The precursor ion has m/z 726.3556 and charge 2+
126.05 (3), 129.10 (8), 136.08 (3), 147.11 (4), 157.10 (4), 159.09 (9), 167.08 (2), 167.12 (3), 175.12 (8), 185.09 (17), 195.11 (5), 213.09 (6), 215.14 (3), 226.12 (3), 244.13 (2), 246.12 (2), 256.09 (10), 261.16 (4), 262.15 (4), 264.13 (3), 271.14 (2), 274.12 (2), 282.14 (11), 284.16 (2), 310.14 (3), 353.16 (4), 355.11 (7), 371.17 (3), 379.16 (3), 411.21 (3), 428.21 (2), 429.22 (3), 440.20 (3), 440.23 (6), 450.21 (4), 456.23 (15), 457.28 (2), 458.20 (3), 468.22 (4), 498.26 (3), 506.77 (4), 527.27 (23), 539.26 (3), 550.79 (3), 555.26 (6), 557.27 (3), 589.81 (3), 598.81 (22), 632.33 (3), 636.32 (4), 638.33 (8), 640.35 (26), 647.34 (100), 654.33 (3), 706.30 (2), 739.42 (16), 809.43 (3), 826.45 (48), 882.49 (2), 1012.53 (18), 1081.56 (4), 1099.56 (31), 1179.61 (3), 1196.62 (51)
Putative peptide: [Carbamyl]-DPPSWSVLAGHSR
Assignment confidence: 0.99
Cleavages seen: 11 of 12
Organism: Homo sapiens
Precursor neutral mass: 1450.697 Da
Assigned peaks:
647.34	y12++
1196.62	y11+
826.45	y8+
1099.56	y10+
640.35	y6+
527.27	y5+
598.81	y11++
1012.53	y9+
185.09	internal PS
739.42	y7+
456.23	y4+
282.14	internal PPS
256.09	b2+
159.09	imm(W)
638.33	y12-H2O++
175.12	y1+
555.26	internal PPSWS
195.11	internal PP
506.77	y9++
157.10	internal PS-CO
1081.56	y10-H2O+
262.15	y2+
353.16	internal PSW-H2O
468.22	internal PPSW
589.81	y11-H2O++
654.33	internal PPSWSV
371.17	internal PSW
458.20	internal PSWS
264.13	internal PPS-H2O
167.12	internal PP-CO
498.26	y9-NH3++
557.27	internal PSWSV
274.12	internal SW
246.12	internal SW-CO
167.08	internal PS-H2O

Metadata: Organism of origin: Homo sapiens. Sample details: clinical group: histologically normal; time: adult; material: monocytes; extract: basic reversed-phase peptide fractionation; method: basic reversed-phase fractionation, LTQ Orbitrap Elite; fraction: 15. Digestion: trypsin. Note that fragmentation was by HCD.